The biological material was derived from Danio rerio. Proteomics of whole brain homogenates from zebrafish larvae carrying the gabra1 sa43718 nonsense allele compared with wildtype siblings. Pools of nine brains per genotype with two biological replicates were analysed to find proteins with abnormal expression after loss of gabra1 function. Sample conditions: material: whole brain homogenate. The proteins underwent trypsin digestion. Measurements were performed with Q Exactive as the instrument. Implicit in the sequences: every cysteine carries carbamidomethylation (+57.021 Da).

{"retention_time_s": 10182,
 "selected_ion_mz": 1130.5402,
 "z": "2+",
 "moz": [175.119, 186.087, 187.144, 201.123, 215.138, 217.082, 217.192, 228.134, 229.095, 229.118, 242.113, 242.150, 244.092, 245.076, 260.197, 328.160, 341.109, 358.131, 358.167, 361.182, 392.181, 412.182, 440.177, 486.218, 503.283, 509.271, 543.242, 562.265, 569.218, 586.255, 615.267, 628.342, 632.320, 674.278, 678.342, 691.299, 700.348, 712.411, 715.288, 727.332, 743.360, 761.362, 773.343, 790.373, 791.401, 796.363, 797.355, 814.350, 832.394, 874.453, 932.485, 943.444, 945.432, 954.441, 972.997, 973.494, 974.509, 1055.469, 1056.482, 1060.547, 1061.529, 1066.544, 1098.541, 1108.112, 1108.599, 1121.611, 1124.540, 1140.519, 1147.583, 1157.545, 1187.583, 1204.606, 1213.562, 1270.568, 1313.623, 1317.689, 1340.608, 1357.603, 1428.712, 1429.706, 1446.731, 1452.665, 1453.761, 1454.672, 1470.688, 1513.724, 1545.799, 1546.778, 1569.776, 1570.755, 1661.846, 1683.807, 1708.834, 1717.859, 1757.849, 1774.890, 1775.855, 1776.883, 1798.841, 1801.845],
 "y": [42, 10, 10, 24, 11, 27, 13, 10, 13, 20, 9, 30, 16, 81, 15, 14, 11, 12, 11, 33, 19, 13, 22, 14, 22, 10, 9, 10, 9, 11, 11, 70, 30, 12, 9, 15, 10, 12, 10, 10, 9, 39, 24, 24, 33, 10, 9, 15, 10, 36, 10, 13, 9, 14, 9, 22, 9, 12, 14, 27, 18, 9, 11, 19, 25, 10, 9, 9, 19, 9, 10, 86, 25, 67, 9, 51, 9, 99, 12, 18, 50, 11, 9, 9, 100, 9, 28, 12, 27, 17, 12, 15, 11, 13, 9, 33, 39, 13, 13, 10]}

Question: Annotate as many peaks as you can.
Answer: 260.197 -> y2, 503.283 -> y4, 632.320 -> y5, 761.362 -> y6, 874.453 -> y7, 1060.547 -> y9, 1147.583 -> y10, 1204.606 -> y11, 1317.689 -> y12, 1446.731 -> y13, 1545.799 -> y14, 1717.859 -> y16, 1774.890 -> y17, 245.076 -> b2, 486.218 -> b4, 543.242 -> b5, 715.288 -> b7, 814.350 -> b8, 1056.482 -> b10, 743.360 -> y6-H2O, 1187.583 -> y11-NH3, 1428.712 -> y13-H2O, 1429.706 -> y13-NH3, 1757.849 -> y17-NH3, 943.444 -> y18-NH3^2, 217.082 -> a2

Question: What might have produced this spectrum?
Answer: DELQGGDVELGSSVLEENELK (near certain, 99%)

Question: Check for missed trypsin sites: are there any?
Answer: None.